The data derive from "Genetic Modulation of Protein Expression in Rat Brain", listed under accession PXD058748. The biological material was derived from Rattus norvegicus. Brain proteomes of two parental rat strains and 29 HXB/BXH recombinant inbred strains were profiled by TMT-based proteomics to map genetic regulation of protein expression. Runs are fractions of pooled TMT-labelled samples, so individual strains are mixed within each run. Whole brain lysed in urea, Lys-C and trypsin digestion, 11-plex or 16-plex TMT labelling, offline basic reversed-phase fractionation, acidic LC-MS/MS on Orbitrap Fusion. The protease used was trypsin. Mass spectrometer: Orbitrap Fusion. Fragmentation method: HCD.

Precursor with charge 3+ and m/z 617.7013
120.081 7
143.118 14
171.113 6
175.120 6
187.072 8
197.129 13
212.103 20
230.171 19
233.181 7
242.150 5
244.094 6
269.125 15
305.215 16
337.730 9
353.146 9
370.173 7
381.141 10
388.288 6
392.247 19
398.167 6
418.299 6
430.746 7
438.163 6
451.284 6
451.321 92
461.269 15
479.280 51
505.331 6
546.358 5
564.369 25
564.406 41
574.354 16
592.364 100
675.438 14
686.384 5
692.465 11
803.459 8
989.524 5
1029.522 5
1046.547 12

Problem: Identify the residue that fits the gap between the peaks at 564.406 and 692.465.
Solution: gap=128.059; residue=glutamine (Q); residue mass=128.059

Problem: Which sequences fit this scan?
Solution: (+304.21)-SSLPNGEGLQLK(+304.21) (prob. 0.99)

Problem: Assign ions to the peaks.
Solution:
int. GL-CO: 143.118
int. GL: 171.113
int. GE: 187.072
int. PN: 212.103
int. LQ: 242.150
int. GEG: 244.094
int. PNG: 269.125
tag ion: 305.215
b1+: 392.247
int. PNGE: 398.167
a2+: 451.284
y1+: 451.321
b2-H2O+: 461.269
b2+: 479.280
a3+: 564.369
y2+: 564.406
b3-H2O+: 574.354
b3+: 592.364
y3-NH3+: 675.438
y3+: 692.465
b5+: 803.459
b7+: 989.524
b8-NH3+: 1029.522
b8+: 1046.547

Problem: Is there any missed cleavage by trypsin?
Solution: None were missed.

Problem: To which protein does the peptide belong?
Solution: Protein phosphatase 1H (Ppm1h, Q5M821), residues 122 to 133.

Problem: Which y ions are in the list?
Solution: y1, y2 and y3.